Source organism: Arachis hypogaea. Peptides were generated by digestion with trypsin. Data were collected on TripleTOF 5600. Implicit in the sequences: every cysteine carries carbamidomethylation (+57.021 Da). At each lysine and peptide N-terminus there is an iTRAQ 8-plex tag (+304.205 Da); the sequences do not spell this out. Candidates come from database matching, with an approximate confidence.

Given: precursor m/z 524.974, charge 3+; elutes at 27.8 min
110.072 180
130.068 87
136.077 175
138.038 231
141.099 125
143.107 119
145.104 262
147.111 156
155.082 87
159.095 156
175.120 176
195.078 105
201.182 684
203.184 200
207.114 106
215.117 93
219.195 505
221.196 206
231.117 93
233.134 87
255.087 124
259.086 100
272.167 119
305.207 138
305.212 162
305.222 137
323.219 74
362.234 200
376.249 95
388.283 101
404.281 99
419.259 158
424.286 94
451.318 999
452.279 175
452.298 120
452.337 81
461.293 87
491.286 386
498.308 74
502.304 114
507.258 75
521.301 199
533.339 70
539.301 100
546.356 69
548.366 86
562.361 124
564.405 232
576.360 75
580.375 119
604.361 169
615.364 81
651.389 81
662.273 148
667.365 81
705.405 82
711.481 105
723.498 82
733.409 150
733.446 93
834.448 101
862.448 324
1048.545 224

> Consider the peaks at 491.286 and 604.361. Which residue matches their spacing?
Gap of 113.075 observed, consistent with residue mass 113.084 for leucine or isoleucine (L/I).

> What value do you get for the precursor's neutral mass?
Subtract 1.00728 from the m/z and multiply the result by 3: 1571.900 Da.

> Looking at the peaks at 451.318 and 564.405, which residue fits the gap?
The interval measures 113.087 and matches leucine or isoleucine (L/I), residue mass 113.084.

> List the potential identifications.
GEIEEFLK
Certainty: 0.99

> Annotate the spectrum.
451.32 is y1 | 491.29 is b2 | 862.45 is b5 | 564.41 is y2 | 362.23 is b1 | 604.36 is b3 | 305.21 is tag ion | 733.41 is b4 | 711.48 is y3 | 834.45 is a5 | 576.36 is a3

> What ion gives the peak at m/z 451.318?
The peak at m/z 451.318 is y1: the last residue (K), charge 1+.

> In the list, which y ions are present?
y1, y2 and y3.